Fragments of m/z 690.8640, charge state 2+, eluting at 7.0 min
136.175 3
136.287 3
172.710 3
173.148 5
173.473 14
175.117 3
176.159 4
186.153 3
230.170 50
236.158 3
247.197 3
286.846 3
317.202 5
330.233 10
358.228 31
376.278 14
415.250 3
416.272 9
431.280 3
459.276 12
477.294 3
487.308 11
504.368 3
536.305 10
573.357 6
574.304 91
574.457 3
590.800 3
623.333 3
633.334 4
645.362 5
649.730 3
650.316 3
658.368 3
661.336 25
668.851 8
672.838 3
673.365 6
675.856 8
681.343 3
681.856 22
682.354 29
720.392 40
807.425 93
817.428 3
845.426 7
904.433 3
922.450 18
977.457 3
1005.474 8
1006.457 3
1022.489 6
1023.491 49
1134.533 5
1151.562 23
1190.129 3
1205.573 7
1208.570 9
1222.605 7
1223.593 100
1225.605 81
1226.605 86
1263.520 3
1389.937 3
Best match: [TMT6plex]-QTDSPSC[Carbamidomethyl]K[TMT6plex] 0.99
Modifications: a TMT 6/10/11-plex tag on the N-terminus, carbamidomethylation on C7 and a TMT 6/10/11-plex tag on K8
Formula: C51[13C]8H99N13[15N]2O20S
Calculated mass: 1379.7121 Da
Matched intensity: 51%
Cleavages seen: 7 of 7
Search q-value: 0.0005
Precursor neutral mass: 1379.713 Da
Fragment assignments:
376.28  y(1)
536.31  y(2)
623.33  y(3)
720.39  y(4)
807.43  y(5)
922.45  y(6)
1023.49  y(7)
358.23  b(1)
459.28  b(2)
574.30  b(3)
661.34  b(4)
845.43  b(6)
904.43  y(6)-H2O
330.23  a(1)
431.28  a(2)
817.43  a(6)
681.86  parent-H2O^2+
682.35  parent-NH3^2+
230.17  intact tag

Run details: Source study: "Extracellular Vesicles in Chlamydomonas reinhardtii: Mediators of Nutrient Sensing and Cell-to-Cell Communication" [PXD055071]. The origin of the sample is Chlamydomonas reinhardtii. The study examines extracellular vesicles released by the green microalga Chlamydomonas reinhardtii at different growth stages and under nitrogen depletion. EV proteomes were compared across logarithmic growth, nitrogen depletion and plateau (stationary) stage cultures, each in triplicate. Experimental condition: material: extracellular vesicles from culture medium. Cleavage enzyme: trypsin. The spectra come from Orbitrap Fusion, and fragmentation was by HCD.